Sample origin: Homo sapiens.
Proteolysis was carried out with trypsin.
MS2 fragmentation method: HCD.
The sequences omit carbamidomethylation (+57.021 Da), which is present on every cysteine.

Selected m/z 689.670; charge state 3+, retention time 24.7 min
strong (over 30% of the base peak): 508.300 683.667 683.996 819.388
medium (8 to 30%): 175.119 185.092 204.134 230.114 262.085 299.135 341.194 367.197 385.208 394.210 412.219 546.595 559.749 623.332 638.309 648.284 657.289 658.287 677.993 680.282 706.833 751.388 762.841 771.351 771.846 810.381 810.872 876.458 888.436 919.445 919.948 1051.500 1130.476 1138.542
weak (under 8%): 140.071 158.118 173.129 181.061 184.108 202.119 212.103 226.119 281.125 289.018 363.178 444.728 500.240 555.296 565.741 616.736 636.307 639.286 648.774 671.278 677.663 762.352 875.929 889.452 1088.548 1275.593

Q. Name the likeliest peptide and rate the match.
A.
- QTSIPQHHSYHQDPVHR, 0.99

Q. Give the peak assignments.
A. 175.119 = y1 +R, 508.300 = y4 +PVH, 623.332 = y5 +D, 751.388 = y6 +Q, 888.436 = y7 +H, 444.728 = y7^2, 1051.500 = y8 +Y, 1138.542 = y9 +S, 1275.593 = y10 +H, 638.309 = y10^2, 706.833 = y11^2 +H, 819.388 = y13^2 +PQ, 875.929 = y14^2 +I, 919.445 = y15^2 +S, 230.114 = b2 +QT, 367.197 = y6-H2O^2, 762.352 = y12-NH3^2, 810.381 = y13-H2O^2, 810.872 = y13-NH3^2, 212.103 = b2-H2O, 299.135 = b3-H2O, 412.219 = b4-H2O, 500.240 = b9-NH3^2, 771.351 = b13-H2O^2, 771.846 = b13-NH3^2, 202.119 = a2, 683.667 = prec-H2O^3, 683.996 = prec-NH3^3, 226.119 = internal PQ, 363.178 = internal PQH, 919.948 = y15^2 M+1